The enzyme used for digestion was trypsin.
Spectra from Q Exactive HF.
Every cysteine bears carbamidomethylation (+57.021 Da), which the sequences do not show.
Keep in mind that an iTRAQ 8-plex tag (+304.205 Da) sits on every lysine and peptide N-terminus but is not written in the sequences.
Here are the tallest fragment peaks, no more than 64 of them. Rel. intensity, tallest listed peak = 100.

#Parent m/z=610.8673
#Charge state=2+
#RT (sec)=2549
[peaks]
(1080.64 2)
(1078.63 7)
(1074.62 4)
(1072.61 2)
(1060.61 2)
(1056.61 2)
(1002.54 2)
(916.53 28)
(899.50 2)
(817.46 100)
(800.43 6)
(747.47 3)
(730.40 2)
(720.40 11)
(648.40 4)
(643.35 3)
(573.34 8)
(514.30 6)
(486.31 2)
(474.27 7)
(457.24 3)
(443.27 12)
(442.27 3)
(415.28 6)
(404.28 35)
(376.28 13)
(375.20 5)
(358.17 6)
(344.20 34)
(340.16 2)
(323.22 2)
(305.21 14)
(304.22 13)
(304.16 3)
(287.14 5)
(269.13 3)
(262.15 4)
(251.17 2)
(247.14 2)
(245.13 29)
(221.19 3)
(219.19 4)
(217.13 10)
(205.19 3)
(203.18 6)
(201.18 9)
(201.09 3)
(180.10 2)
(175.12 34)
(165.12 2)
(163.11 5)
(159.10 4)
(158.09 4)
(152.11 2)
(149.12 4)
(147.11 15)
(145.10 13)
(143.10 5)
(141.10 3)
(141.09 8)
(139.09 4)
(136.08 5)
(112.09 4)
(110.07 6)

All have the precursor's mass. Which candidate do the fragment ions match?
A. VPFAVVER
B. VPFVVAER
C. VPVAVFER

Answer: B
A count of matched b and y ions gives 7 for A, 10 for B and 5 for C.

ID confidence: 0.99
Fragment assignments: y_1 +R 175.12; y_2 +E 304.16; y_3 +A 375.20; y_4 +V 474.27; y_5 +V 573.34; y_6 +F 720.40; y_7 +P 817.46; b_1 +V 404.28; b_3 +PF 648.40; b_4 +V 747.47; y_1-NH3 158.09; y_2-NH3 287.14; y_3-NH3 358.17; y_4-NH3 457.24; y_7-NH3 800.43; a_1 376.28; internal AE 201.09; internal PF-CO 217.13; internal PF 245.13; internal FV 247.14; internal PFV 344.20; internal PFVV 443.27; internal PFVVA 514.30; internal PFVVAE 643.35; imm R-NH3 112.09